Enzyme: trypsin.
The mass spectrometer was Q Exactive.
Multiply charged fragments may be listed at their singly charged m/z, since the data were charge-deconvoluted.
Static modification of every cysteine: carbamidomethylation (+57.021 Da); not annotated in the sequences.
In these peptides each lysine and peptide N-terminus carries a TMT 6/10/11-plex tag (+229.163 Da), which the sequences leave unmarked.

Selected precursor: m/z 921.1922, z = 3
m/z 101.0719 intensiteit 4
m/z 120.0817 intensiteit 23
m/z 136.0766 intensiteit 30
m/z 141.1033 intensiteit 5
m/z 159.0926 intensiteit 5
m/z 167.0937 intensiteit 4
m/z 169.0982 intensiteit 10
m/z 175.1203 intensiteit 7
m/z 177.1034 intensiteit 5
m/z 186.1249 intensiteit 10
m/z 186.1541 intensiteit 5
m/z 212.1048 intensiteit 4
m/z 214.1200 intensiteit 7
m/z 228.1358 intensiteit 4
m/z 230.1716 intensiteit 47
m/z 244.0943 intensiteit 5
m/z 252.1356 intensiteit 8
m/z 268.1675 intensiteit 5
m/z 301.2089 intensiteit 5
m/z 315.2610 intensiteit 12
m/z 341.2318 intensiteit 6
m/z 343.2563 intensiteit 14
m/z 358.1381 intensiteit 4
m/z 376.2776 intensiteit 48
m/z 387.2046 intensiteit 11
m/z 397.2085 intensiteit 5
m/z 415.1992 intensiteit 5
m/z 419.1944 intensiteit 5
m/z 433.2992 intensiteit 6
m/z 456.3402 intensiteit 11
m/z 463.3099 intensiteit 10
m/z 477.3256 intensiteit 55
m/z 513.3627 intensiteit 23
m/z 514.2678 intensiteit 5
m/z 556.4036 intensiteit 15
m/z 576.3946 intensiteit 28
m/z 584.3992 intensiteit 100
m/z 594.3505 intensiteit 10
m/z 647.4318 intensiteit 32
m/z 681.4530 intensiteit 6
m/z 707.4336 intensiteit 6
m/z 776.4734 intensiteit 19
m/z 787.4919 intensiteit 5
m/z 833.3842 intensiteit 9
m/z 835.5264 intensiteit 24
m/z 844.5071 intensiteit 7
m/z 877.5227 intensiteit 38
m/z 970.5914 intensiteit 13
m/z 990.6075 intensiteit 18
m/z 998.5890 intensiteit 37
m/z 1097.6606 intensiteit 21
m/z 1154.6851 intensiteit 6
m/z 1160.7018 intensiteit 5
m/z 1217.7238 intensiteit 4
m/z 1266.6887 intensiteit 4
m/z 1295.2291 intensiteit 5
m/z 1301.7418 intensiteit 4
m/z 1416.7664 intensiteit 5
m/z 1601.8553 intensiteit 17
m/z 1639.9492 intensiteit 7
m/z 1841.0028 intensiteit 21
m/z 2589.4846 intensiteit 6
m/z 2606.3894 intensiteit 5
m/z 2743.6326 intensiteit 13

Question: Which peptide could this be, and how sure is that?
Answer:
1. LIGAPPGYVGFDQGGLLTEAVTK | 99%

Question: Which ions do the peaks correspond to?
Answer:
101.0719  imm Q
120.0817  imm F
136.0766  imm Y
141.1033  int(AP-CO)
169.0982  int(AP)
228.1358  int(GGL)
230.1716  cleaved tag
244.0943  int(DQ)
252.1356  int(PPG)
315.2610  a1
343.2563  b1
358.1381  int(DQGG)
376.2776  y1
415.1992  int(PPGY)
419.1944  int(VGFD)
456.3402  b2
477.3256  y2
513.3627  b3
514.2678  int(PPGYV)
556.4036  a4
576.3946  y3
584.3992  b4
647.4318  y4
681.4530  b5
776.4734  y5
835.5264  b7
877.5227  y6
970.5914  a8
990.6075  y7
998.5890  b8
1097.6606  b9
1154.6851  b10
1301.7418  b11
1416.7664  b12
1601.8553  b14

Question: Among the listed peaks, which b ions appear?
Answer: b1, b2, b3, b4, b5, b7, b8, b9, b10, b11, b12 and b14.